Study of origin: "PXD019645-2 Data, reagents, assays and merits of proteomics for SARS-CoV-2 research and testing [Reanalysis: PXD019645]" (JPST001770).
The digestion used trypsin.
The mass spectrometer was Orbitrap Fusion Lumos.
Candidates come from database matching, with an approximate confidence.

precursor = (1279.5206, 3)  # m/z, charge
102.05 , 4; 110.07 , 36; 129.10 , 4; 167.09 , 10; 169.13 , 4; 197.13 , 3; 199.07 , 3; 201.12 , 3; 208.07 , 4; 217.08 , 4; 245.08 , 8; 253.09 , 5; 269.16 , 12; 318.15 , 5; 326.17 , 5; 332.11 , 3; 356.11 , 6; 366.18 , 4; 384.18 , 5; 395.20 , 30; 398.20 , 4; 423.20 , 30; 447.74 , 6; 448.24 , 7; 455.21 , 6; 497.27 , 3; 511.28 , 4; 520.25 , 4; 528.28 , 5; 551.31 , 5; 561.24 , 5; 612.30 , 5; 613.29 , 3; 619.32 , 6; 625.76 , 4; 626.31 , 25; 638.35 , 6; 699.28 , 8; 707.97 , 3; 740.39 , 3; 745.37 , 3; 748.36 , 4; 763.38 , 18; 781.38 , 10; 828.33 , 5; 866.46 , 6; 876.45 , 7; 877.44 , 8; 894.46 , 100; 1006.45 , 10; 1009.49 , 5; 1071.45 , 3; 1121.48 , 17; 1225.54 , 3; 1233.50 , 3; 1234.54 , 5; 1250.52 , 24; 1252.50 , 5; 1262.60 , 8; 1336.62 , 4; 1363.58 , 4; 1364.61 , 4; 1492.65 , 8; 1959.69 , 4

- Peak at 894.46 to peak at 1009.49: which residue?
  The residue matching the gap of 115.03 is aspartate (D), residue mass 115.03.

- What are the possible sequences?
  DLGHPVEEEDELESGDQEDEDDESEDPGKDLDHI
Confidence in the match: 0.99
Other candidates: none found

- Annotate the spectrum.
  269.16 (y2); 384.18 (y3); 497.27 (y4); 612.30 (y5); 740.39 (y6); 894.46 (y8); 447.74 (y8++); 1009.49 (y9); 613.29 (y11++); 423.20 (b4); 520.25 (b5); 619.32 (b6); 748.36 (b7); 1006.45 (b9); 1121.48 (b10); 561.24 (b10++); 1250.52 (b11); 625.76 (b11++); 1363.58 (b12); 1492.65 (b13); 366.18 (y3-H2O); 876.45 (y8-H2O); 877.44 (y8-NH3); 1336.62 (y12-H2O); 201.12 (a2); 395.20 (a4); 169.13 (int PV-CO); 197.13 (int PV); 199.07 (int ES-H2O); 217.08 (int ES); 245.08 (int ED); 253.09 (int DH); 326.17 (int PVE); 398.20 (int DPGK); 455.21 (int PVEE); 511.28 (int PGKDL); 626.31 (int PGKDLD); 699.28 (int PVEEED); 102.05 (imm. E); 110.07 (imm. H)

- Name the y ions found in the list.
  y2, y3, y4, y5, y6, y8, y9 and y11.

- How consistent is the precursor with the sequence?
  Since the calculated m/z is 1279.5227, the error works out to -1.7 ppm.

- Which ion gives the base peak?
  At m/z 894.46 the ion is y8, which denotes the last 8 residues (PGKDLDHI), charge 1+.

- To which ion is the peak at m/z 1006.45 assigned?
  m/z 1006.45, ion b9, the first 9 residues (DLGHPVEEE), charge 1+.